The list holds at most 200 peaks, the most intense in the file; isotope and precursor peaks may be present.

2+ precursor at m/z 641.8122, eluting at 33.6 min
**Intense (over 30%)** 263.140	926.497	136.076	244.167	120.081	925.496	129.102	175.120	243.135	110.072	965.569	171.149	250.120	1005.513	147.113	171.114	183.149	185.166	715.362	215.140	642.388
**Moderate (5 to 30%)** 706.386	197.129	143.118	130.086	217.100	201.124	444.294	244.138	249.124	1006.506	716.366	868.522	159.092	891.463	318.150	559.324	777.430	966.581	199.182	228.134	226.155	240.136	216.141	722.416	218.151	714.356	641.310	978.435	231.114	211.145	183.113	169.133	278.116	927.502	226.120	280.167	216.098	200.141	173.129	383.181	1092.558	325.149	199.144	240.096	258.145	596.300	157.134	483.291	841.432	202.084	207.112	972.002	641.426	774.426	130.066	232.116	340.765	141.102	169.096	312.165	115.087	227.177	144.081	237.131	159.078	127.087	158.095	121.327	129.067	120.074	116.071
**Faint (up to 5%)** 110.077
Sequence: NYNNAFDGLVR (confidence 0.99)
Modified residues: none
Chemical formula: C56H83N17O18
Precursor mass error: -0.3 ppm
Backbone bonds with an ion: 7 of 10
Source protein: BcDNA.GH02431 (Dic1, Q9Y166)
Species: Drosophila melanogaster
Precursor neutral mass: 1281.610 Da
Stretches of unproven order: N1-Y2, G8-V10
Fragment annotation: 175.120 [y1] | 444.294 [y4] | 559.324 [y5] | 280.167 [y5^2] | 706.386 [y6] | 777.430 [y7] | 891.463 [y8] | 1005.513 [y9] | 278.116 [b2] | 158.095 [y1-NH3] | 250.120 [a2] | 120.081 [imm F] | 136.076 [imm Y]

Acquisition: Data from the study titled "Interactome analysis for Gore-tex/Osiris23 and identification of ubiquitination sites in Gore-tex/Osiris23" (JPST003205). Sample source (organism): Drosophila melanogaster. Sample conditions: strain: Schneider 2 (S2) cells; material: cultured cells; medium: Sf-900II serum-free medium. The enzyme used for digestion was trypsin.